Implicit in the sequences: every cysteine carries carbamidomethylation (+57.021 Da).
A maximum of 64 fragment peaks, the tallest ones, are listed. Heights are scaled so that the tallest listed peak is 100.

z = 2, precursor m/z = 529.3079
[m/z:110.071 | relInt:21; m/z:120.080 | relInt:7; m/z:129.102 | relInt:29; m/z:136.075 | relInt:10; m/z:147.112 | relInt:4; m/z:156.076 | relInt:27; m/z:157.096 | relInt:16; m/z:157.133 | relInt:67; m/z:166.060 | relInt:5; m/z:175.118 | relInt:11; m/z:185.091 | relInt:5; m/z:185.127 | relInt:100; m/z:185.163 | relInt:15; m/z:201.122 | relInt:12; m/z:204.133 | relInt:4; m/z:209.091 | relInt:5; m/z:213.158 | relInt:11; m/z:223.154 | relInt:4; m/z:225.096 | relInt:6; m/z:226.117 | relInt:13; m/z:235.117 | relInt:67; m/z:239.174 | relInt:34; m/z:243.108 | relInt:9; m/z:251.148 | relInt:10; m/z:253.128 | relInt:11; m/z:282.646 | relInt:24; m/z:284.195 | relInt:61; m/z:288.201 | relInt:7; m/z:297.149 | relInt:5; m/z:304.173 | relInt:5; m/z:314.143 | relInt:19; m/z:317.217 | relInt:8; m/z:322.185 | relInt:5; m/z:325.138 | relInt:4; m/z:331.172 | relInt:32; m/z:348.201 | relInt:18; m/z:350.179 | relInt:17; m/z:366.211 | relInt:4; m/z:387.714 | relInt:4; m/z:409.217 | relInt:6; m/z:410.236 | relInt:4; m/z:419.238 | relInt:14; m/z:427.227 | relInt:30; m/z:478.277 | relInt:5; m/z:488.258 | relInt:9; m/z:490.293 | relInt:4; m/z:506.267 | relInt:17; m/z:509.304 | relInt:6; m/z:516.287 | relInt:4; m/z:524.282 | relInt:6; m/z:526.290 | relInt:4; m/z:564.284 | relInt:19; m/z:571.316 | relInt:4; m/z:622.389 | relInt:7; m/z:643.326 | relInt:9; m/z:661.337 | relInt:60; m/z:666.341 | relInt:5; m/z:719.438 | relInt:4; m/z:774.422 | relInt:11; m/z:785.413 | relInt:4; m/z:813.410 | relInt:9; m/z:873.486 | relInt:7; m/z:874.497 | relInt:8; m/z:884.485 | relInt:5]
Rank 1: ALVLPHIASH
Confidence: 0.99
Modified residues: none
Elemental formula: C49H80N14O12
Calculated mass: 1056.6080 Da
Precursor error: -6.4 ppm
Bonds covered: 8 of 9
Protein: Retrotransposon-derived protein PEG10 (PEG10, Q86TG7)
Residues: 256-265
Taxon: Homo sapiens
Order taken from the database: A1-L2
Peak labels: H immonium 110.071 | y1 156.076 | a2 157.133 | b2 185.127 | int LV-CO 185.163 | int LV 213.158 | int HI-CO 223.154 | y2-H2O 225.096 | int PH 235.117 | y2 243.108 | int HI 251.148 | y5++ 282.646 | b3 284.195 | y3 314.143 | int HIA 322.185 | y6++ 331.172 | int LPH 348.201 | y7++ 387.714 | y4-H2O 409.217 | int PHIA 419.238 | y4 427.227 | int PHIAS 506.267 | y5 564.284 | y6-H2O 643.326 | y6 661.337 | y7 774.422 | y8 873.486

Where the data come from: The sample originates from Homo sapiens. Fragment ions were generated by HCD.